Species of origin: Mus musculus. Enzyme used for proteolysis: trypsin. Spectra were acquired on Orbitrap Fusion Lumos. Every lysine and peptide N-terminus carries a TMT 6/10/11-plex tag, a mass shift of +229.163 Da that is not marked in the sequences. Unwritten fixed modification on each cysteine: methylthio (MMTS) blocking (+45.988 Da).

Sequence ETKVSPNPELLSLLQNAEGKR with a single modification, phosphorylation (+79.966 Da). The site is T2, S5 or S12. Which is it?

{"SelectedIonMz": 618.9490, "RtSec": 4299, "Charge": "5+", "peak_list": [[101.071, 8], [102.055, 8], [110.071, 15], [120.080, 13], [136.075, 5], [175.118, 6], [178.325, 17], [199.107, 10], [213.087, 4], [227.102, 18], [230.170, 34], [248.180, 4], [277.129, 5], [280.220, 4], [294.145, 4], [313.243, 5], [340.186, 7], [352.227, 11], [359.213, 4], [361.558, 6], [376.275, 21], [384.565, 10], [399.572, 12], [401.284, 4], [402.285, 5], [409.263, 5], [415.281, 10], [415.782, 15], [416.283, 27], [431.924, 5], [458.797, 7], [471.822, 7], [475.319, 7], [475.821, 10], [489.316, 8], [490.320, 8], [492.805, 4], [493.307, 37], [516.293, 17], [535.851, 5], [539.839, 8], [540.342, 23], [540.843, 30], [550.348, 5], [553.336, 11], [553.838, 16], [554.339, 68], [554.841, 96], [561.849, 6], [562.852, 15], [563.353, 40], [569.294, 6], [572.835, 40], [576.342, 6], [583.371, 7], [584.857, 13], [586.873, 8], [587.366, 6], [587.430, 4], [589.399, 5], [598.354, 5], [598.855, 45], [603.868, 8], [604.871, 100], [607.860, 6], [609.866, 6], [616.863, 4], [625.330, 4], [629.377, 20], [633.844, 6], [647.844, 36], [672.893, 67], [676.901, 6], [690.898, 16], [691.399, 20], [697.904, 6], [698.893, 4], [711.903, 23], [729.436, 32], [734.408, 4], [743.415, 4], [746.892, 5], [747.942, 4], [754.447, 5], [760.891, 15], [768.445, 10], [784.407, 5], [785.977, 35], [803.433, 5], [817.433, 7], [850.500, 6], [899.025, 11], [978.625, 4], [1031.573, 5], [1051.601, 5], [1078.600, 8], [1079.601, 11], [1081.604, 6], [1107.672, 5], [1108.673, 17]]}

The modification is located at S5, i.e. ETKVS(+79.97)PNPELLSLLQNAEGKR. On the basis of b3^2+ at 409.263 and b4^2+ at 458.797, the site that fits is S5, not T2. Checked against b7^2+ at 647.844, y10^2+ at 672.893 and y12^2+ at 785.977: S5 fits, no fit for S12.

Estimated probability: 98%
Fragment ions:
mz,ion
175.118,y1
589.399,y3
1031.573,y7
516.293,y7^2+
572.835,y8^2+
629.377,y9^2+
672.893,y10^2+
729.436,y11^2+
785.977,y12^2+
850.500,y13^2+
899.025,y14^2+
359.213,b1
409.263,b3^2+
458.797,b4^2+
647.844,b7^2+
760.891,b9^2+
817.433,b10^2+
493.307,b5-H3PO4^2+
598.855,b7-H3PO4^2+
711.903,b9-H3PO4^2+
768.445,b10-H3PO4^2+
340.186,int(PEL)
101.071,Imm-Q
102.055,Imm-E
230.170,cleaved tag